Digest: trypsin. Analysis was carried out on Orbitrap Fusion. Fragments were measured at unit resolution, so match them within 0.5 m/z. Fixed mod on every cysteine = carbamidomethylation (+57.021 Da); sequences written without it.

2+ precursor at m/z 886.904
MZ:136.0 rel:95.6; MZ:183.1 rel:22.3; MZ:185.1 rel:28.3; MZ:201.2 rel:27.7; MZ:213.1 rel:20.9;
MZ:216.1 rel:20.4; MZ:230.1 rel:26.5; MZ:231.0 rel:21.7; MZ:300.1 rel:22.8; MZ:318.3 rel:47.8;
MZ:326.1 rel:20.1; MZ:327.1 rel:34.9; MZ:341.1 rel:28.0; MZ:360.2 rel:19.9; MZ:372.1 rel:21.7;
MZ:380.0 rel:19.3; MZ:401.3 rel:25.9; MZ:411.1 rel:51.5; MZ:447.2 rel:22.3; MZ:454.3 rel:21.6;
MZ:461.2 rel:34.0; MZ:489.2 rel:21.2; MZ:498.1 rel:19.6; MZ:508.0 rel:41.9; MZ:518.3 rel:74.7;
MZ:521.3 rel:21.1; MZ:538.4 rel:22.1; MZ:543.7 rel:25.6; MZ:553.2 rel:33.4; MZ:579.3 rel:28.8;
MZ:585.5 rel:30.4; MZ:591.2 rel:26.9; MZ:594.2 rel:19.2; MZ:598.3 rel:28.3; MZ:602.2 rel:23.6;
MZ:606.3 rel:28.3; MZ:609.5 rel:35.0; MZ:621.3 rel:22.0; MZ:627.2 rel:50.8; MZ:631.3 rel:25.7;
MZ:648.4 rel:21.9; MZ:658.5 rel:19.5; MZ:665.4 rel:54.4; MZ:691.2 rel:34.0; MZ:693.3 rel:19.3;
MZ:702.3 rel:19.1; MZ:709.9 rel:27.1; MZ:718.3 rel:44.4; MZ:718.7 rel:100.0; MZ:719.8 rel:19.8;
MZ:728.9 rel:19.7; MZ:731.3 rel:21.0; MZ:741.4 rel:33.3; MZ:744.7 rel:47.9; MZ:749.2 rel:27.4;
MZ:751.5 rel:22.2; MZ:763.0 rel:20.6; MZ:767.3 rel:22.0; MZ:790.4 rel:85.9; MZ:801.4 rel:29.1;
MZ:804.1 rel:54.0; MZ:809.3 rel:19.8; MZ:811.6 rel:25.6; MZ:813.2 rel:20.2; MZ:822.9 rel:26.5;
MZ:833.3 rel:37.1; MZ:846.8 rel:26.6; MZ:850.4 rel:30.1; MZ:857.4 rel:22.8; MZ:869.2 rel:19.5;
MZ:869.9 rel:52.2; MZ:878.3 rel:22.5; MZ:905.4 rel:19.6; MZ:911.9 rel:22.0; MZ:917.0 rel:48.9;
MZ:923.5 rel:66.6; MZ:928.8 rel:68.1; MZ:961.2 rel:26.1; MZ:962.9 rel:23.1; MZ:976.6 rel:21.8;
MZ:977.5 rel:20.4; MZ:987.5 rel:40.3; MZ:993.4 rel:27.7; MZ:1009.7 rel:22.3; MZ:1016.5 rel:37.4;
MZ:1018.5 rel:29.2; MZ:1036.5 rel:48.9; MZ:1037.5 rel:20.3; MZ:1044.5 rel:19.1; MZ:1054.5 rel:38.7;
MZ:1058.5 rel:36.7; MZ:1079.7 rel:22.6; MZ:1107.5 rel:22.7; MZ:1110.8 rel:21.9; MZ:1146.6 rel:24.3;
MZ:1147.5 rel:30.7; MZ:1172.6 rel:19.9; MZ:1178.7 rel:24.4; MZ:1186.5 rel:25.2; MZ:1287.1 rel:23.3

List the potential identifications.
DDYNTQIEEFSIGNK (almost certain)

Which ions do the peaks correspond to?
imm Y 136.0; y5 518.3; y8 923.5; y6 665.4; y9 1036.5; y3 318.3; b4 508.0; b5 609.5; b7 850.4; b5-H2O 591.2; y10-H2O 1146.6; y3-H2O 300.1; y6-NH3 648.4; b2-H2O 213.1; y9 isotope 1037.5